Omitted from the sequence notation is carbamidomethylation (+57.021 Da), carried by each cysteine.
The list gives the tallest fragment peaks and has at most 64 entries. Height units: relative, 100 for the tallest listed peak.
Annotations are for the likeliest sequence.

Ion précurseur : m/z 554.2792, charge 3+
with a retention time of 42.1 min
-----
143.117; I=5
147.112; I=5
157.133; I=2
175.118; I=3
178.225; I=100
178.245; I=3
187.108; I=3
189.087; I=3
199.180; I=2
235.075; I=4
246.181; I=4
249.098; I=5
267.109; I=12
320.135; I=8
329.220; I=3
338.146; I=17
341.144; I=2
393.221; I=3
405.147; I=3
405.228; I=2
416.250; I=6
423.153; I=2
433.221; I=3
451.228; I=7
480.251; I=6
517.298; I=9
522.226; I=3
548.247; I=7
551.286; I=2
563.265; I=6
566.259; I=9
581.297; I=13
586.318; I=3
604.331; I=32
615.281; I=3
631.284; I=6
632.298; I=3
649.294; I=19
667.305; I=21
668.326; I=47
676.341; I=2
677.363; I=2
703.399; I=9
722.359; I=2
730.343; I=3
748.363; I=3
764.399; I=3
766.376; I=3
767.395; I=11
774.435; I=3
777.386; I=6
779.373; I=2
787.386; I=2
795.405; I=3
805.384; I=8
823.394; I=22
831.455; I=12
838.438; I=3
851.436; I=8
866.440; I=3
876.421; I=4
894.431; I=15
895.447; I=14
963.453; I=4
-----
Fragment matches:
m/z 147.112: y1 +K
m/z 246.181: y2 +V
m/z 393.221: y3 +M[+15.9949]
m/z 480.251: y4 +S
m/z 581.297: y5 +T
m/z 668.326: y6 +S
m/z 767.395: y7 +V
m/z 838.438: y8 +A
m/z 895.447: y9 +G
m/z 267.109: b2 +EH
m/z 338.146: b3 +A
m/z 451.228: b4 +L
m/z 566.259: b5 +D
m/z 667.305: b6 +T
m/z 766.376: b7 +V
m/z 823.394: b8 +G
m/z 894.431: b9 +A
m/z 329.220: y3-CH4SO
m/z 416.250: y4-CH4SO
m/z 517.298: y5-CH4SO
m/z 604.331: y6-CH4SO
m/z 703.399: y7-CH4SO
m/z 774.435: y8-CH4SO
m/z 831.455: y9-CH4SO
m/z 249.098: b2-H2O
m/z 320.135: b3-H2O
m/z 433.221: b4-H2O
m/z 548.247: b5-H2O
m/z 649.294: b6-H2O
m/z 748.363: b7-H2O
m/z 805.384: b8-H2O
m/z 876.421: b9-H2O
m/z 795.405: a8
m/z 866.440: a9
m/z 187.108: int. VS
m/z 189.087: int. ST
m/z 235.075: int. SM[+15.9949]
m/z 423.153: int. STSM[+15.9949]
Call: EHALDTVGAVSTSM[+15.9949]VK [near certain, 99%]
Molecular formula: C69H117N19O26S | Theoretical neutral mass: 1659.8138 Da | Precursor error: +1.2 ppm | Matched intensity: 66% | Cleavages seen: 14 of 15 | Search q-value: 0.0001

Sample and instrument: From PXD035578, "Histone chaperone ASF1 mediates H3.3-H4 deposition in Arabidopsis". Sample origin: Arabidopsis thaliana. The sample: strain: Col-0; method: IP-MS, 140 min gradient, Orbitrap. Proteolysis: trypsin. Fragmentation mode: HCD.